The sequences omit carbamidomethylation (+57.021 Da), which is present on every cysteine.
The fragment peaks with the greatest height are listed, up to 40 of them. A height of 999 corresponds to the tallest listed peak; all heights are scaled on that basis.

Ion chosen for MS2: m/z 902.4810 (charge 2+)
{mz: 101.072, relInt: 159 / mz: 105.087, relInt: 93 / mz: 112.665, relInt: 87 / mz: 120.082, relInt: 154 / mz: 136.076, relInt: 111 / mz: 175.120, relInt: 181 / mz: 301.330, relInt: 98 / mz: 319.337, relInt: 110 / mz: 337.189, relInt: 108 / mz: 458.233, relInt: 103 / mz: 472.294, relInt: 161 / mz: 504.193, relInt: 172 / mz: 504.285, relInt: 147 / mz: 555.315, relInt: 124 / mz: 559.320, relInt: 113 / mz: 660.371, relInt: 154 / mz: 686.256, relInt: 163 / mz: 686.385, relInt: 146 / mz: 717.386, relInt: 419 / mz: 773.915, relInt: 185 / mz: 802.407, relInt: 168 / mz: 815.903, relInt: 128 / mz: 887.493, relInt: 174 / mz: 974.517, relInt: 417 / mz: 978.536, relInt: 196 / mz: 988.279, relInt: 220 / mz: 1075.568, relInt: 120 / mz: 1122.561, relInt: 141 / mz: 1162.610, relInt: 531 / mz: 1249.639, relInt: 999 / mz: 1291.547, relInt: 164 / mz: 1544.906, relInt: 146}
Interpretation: SLGPSLSSTSGIGTSPSLR
Estimated confidence: near certain
Runners-up: none found
PTMs: none
Molecular formula: C75H130N22O29
Share of listed intensity explained: 60%
Backbone bonds with an ion: 12 of 18
Protein's organism: Homo sapiens
Peak labels:
175.120: y1
337.189: b4-H2O
472.294: y4
555.315: b6
559.320: y5
660.371: y6
717.386: y7
773.915: y16²⁺
802.407: y17²⁺
887.493: y9
974.517: y10
1075.568: y11
1162.610: y12
1249.639: y13

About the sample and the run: Sample source (organism): Homo sapiens. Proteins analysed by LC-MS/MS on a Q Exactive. Recorded for this sample: method: Q Exactive, LC-MS/MS. Fragmentation type: HCD.